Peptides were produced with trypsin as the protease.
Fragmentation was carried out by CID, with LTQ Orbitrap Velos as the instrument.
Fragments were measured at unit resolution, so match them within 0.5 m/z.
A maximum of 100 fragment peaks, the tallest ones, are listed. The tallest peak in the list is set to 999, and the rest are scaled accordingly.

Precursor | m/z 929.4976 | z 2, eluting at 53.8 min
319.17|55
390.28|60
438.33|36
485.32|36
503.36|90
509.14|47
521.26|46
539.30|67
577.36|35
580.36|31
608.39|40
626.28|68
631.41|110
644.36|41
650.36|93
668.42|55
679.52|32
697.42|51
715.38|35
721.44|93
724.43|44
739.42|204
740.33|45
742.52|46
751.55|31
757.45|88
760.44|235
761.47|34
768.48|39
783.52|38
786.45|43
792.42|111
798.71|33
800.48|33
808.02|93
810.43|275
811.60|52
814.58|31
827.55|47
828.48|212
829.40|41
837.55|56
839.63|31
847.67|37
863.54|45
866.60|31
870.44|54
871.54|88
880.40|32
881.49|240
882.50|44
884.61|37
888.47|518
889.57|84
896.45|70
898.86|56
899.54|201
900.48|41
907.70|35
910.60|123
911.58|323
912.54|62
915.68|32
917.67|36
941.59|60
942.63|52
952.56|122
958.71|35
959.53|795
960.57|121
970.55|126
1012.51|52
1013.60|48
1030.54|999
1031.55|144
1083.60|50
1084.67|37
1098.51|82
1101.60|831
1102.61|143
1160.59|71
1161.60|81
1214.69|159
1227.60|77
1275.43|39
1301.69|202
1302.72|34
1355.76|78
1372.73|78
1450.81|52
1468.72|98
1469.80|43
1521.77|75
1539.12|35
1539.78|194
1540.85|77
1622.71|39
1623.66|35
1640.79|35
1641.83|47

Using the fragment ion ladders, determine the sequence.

Taking the precursor at m/z 929.4976 with its charge of 2+, we get a neutral mass of 1856.981 Da.

y-ion series, C-terminus onward, starting at 19.018 (water plus a proton):
y? 319.17: +300.15 = maybe H + Y, or N + W; order not shown
y? 390.28: +71.11 = A
y? 503.36: +113.08 = L/I
y? 631.41: +128.05 = K/Q
y? 760.44: +129.03 = E
y? 888.47: +128.03 = K/Q
y? 959.53: +71.06 = A
y? 1030.54: +71.01 = A
y? 1101.60: +71.06 = A
y? 1214.69: +113.09 = L/I
y? 1301.69: +87.00 = S
y? 1372.73: +71.04 = A
Difference between MH+ and the last y ion: 485.26 = a gap (residues unknown)

The b series goes from the N-terminus, and its starting value is a proton (1.007):
b? 644.36: +643.35 = a gap (residues unknown)
b? 757.45: +113.09 = L/I
b? 828.48: +71.03 = A
b? 899.54: +71.06 = A
b? 970.55: +71.01 = A
b? 1098.51: +127.96 = K/Q
b? 1227.60: +129.09 = E
b? 1468.72: +241.12 = maybe K/Q + L/I; order not shown
b? 1539.78: +71.06 = A
b? 1640.79: +101.01 = T
What remains between the final b ion and the whole peptide (MH+, less water)? 199.19 = maybe A + K/Q; order not shown

What the steps support is [485.26 Da]ASLAAA(K/Q)E(K/Q)LAT[199.19 Da]; they leave the rest open. L is written for L/I.

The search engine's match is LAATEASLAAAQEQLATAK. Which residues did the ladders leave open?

The gap of 485.26 is LAATE, calculated 485.249.
The gap of 199.19 is AK, calculated 199.132.
Its calculated mass is 1856.984 Da, and the precursor gives 1856.981.

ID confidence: very strong
Peak identities: y3 at 319.17, y4 at 390.28, y5 at 503.36, y6 at 631.41, y7 at 760.44, y8 at 888.47, y9 at 959.53, y10 at 1030.54, y11 at 1101.60, y12 at 1214.69, y13 at 1301.69, y14 at 1372.73, y15²⁺ at 751.55, y17²⁺ at 837.55, b7 at 644.36, b8 at 757.45, b9 at 828.48, b10 at 899.54, b11 at 970.55, b12 at 1098.51, b13 at 1227.60, b15 at 1468.72, b16 at 1539.78, b17 at 1640.79, y5-H2O at 485.32, y8-H2O at 870.44, y9-H2O at 941.59, y10-H2O at 1012.51, y11-H2O at 1083.60, b6-H2O at 539.30, b7-H2O at 626.28, b8-H2O at 739.42, b9-H2O at 810.43, b10-H2O at 881.49, b11-H2O at 952.56, b15-H2O at 1450.81, b16-H2O at 1521.77, a9 at 800.48, a10 or y8-NH3 at 871.54, b8-H2O 13C at 740.33, y7 13C at 761.47, b9-H2O 13C at 811.60, b9 13C at 829.40, b10-H2O 13C at 882.50, y8 13C at 889.57, b10 13C at 900.48, y9 13C at 960.57, y10 13C at 1031.55, y11 13C at 1102.61, y13 13C at 1302.72, b15 13C at 1469.80, b16 13C at 1540.85